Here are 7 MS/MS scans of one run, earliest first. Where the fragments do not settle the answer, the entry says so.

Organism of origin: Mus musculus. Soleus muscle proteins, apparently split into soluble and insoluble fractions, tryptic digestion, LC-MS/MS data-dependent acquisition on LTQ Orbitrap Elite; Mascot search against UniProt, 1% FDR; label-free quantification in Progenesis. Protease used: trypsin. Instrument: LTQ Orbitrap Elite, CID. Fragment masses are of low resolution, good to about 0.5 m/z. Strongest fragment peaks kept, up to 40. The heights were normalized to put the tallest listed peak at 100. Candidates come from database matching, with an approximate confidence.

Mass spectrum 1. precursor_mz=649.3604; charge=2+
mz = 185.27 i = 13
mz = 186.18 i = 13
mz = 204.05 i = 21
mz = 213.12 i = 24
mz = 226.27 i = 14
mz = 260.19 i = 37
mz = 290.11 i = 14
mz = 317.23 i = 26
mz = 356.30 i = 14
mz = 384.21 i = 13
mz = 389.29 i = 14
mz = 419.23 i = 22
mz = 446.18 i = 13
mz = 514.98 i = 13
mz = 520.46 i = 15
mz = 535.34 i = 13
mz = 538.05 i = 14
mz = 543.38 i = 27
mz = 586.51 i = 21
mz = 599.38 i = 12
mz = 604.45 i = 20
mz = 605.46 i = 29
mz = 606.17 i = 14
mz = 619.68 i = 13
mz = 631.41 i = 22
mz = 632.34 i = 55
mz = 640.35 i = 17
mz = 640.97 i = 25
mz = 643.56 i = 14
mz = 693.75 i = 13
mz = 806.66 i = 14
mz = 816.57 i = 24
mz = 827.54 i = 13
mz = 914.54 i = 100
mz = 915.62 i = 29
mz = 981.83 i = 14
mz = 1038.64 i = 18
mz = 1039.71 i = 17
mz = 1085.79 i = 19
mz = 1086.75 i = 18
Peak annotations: 185.27 -> a_2, 213.12 -> b_2, 260.19 -> y_2, 356.30 -> a_4, 384.21 -> b_4, 389.29 -> y_3, 514.98 -> y_8²⁺, 543.38 -> y_9²⁺, 632.34 -> y_5, 640.35 -> parent-H2O²⁺, 914.54 -> y_7, 915.62 -> y_7 M+1, 1038.64 -> b_9
Peptide: VLGNPK[Carbamidomethyl]NEELK 65%

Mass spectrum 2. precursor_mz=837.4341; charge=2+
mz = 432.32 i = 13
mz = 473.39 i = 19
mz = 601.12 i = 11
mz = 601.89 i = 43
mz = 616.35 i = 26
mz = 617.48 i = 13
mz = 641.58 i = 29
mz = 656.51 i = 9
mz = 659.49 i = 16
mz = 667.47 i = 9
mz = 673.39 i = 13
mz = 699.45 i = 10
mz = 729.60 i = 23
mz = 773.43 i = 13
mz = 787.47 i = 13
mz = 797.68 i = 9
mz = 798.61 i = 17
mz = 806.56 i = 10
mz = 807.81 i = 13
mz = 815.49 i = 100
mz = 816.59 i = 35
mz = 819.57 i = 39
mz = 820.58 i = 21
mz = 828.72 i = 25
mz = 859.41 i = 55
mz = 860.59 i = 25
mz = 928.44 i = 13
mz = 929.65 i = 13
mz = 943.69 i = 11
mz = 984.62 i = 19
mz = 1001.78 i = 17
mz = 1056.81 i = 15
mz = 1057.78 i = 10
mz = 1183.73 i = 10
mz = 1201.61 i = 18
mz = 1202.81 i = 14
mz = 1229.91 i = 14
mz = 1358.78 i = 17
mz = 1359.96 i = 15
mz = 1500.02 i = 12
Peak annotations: 432.32 -> y_4, 473.39 -> b_4, 601.12 -> y_11²⁺, 656.51 -> y_6-NH3 or y_12-H2O²⁺, 673.39 -> y_6 or a_6, 729.60 -> y_13²⁺, 798.61 -> b_7-H2O, 1183.73 -> y_11-NH3
Peptide: SQQELDDALQIGSLR selected as M+1 20% / SSRSYSFLNSSLLGR 15%

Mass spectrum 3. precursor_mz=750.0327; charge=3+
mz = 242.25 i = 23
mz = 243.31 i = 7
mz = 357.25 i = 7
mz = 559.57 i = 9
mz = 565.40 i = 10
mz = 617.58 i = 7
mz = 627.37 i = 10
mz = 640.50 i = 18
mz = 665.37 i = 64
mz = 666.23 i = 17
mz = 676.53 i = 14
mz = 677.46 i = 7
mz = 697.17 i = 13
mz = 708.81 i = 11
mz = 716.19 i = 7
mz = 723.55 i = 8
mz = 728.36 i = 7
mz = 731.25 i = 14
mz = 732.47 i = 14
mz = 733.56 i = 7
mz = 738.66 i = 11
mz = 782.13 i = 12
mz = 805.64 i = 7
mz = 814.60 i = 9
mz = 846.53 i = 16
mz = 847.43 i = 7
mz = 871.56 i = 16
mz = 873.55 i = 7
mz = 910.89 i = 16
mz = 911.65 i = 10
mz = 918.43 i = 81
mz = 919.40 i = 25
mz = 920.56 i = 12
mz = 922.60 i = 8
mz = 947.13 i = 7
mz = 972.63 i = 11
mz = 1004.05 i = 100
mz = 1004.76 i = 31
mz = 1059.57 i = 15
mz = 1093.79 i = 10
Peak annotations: 242.25 -> b_2, 357.25 -> b_3, 697.17 -> y_12²⁺, 723.55 -> y_6, 782.13 -> y_14²⁺, 846.53 -> y_15²⁺, 910.89 -> y_16²⁺, 1004.05 -> y_18²⁺
Peptide: LQDAEEAVEAVNAK[Carbamidomethyl]C[Carbamidomethyl]SSLEK 25% / LQDAEEAVE[Carbamidomethyl]AVNAKC[Carbamidomethyl]SSLEK 5%

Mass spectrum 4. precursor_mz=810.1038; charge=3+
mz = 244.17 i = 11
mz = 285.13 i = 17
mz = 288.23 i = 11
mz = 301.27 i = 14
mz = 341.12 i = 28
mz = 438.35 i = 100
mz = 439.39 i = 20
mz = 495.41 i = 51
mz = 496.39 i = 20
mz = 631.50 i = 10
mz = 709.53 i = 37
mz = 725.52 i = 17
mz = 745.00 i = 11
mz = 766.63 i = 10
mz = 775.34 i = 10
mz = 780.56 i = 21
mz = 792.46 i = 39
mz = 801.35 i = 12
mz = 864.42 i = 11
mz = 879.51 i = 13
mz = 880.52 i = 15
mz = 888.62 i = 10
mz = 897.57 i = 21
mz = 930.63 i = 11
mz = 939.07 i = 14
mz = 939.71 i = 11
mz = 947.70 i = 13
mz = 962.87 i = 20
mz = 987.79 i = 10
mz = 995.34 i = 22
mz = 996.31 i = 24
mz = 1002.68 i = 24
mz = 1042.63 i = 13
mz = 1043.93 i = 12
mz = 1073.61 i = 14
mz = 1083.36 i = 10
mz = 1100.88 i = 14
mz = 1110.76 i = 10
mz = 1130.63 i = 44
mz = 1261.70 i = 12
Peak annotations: 244.17 -> y_2, 341.12 -> y_3, 438.35 -> y_4, 439.39 -> y_4 M+1, 709.53 -> y_7, 930.63 -> b_16-H2O²⁺, 939.71 -> b_16²⁺, 962.87 -> y_17²⁺, 996.31 -> b_17²⁺, 1110.76 -> y_10
Peptide: KVFEGETVK[Carboxymethyl]LEC[Carbamidomethyl]QISAIPPPK 25%

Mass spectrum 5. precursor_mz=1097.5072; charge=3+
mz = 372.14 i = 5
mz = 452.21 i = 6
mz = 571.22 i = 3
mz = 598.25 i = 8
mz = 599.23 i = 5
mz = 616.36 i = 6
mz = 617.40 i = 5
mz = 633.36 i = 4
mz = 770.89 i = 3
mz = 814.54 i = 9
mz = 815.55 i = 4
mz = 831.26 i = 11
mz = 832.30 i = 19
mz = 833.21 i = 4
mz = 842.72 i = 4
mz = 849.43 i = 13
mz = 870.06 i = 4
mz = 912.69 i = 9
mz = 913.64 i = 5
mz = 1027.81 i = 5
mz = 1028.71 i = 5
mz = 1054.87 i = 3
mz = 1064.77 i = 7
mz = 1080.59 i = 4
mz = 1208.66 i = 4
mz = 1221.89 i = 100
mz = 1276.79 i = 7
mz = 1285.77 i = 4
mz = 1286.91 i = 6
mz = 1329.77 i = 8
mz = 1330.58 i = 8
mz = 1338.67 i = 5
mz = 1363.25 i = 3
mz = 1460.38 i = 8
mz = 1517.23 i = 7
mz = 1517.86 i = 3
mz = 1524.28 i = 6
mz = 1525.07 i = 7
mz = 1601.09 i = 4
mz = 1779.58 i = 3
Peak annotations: 372.14 -> b_4, 616.36 -> b_6-NH3, 633.36 -> b_6, 831.26 -> b_17-H2O²⁺ or b_8-H2O, 832.30 -> b_8-NH3, 833.21 -> b_8-NH3 M+1, 842.72 -> y_8, 849.43 -> b_8, 1028.71 -> y_10, 1221.89 -> y_24²⁺, 1329.77 -> y_26²⁺, 1460.38 -> y_28²⁺, 1517.86 -> y_29²⁺, 1524.28 -> b_30²⁺
Peptide: NAADNFSEPSESSGAITARDEIDAPN[Deamidated]ASLDPK 65%

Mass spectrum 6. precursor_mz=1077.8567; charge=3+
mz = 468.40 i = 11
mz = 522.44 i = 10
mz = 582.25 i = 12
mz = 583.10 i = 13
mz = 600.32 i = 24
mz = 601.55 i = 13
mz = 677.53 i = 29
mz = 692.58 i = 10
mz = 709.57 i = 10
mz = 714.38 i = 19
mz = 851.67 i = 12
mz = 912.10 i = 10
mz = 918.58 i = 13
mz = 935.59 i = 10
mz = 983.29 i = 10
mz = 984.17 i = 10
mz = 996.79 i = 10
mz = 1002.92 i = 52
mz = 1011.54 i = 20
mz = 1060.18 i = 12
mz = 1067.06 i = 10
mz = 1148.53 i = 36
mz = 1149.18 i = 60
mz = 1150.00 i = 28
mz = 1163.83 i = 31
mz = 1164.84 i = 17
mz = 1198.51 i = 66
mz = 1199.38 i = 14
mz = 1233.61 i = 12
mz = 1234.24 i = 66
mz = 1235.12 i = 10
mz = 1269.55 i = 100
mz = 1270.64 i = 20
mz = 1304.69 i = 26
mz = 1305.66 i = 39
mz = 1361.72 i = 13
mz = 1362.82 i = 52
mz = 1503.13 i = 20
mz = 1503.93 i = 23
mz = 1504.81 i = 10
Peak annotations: 468.40 -> b_10²⁺, 582.25 -> y_5-H2O or y_10²⁺, 600.32 -> y_5, 677.53 -> b_7-NH3, 714.38 -> y_6, 851.67 -> y_7, 912.10 -> y_16²⁺, 918.58 -> b_10-NH3, 935.59 -> b_10, 1011.54 -> y_18²⁺, 1149.18 -> y_20²⁺, 1163.83 -> y_10, 1164.84 -> y_10 M+1, 1198.51 -> y_21²⁺, 1234.24 -> y_22²⁺, 1269.55 -> y_23²⁺, 1503.13 -> y_28²⁺
Peptide: LLGPQNAAAVFQAQN[Deamidated]SDVQDSPQHNPEQAR 35% / LLGPQNAAAVFQAQNSDVQ[Deamidated]DSPQHNPEQAR 20% / LLGPQNAAAVFQAQNSDVQDSPQ[Deamidated]HNPEQAR 10% / LLGPQNAAAVFQAQ[Deamidated]NSDVQDSPQHNPEQAR 5%

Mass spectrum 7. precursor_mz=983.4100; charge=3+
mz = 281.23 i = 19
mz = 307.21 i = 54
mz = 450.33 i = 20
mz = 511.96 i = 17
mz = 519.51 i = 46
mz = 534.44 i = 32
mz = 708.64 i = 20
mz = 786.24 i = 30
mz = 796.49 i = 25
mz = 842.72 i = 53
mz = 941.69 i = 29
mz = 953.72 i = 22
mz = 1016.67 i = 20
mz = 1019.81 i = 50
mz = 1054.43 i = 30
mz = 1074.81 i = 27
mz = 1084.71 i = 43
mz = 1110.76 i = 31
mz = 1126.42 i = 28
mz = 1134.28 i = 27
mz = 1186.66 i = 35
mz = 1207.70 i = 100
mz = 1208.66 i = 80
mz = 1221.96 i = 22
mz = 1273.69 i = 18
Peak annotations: 307.21 -> y_2, 519.51 -> y_4, 534.44 -> b_4, 796.49 -> y_13²⁺, 842.72 -> y_6, 941.69 -> y_7, 1019.81 -> y_17²⁺, 1186.66 -> y_10, 1273.69 -> y_21²⁺
Peptide: C[Carbamidomethyl]NQMFTEGEEMYLQ[Deamidated]GSTVWHPDC[Carbamidomethyl]K 65% / C[Carbamidomethyl]NQMFTEGEEMYLQGSTVWHPDC[Carbamidomethyl]K selected as M+1 20%